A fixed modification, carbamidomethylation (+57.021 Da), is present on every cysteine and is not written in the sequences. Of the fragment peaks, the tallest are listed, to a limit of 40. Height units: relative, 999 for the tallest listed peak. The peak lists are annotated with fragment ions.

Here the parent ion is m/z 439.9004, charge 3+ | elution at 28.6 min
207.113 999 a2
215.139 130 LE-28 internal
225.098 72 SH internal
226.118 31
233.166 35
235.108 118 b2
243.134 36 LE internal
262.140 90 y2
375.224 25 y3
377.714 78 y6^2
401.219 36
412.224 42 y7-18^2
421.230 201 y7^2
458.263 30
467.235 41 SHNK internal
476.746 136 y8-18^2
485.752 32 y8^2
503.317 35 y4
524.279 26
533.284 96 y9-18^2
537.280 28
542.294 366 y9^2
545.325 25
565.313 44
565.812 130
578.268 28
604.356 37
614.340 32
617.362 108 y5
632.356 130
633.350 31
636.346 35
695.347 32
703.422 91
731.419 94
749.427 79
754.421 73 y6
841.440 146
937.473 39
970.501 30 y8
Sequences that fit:
  SFLESHNKLDK (0.99)
Modifications: none
Formula: C58H92N16O19
Monoisotopic mass: 1316.6725 Da
Explained intensity: 70%
Cleavages seen: 8 of 10
Neutral mass: 1316.679 Da
Order not fixed by the main ion series: S1-F2, D10-K11

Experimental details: Organism of origin: Homo sapiens. The sample: run type: fraction series; material: cell lysate tryptic digest; method: 2D SCX-RP UHPLC-MS/MS, short gradients; fraction: SCX 100 mM salt step. Fragmented by HCD.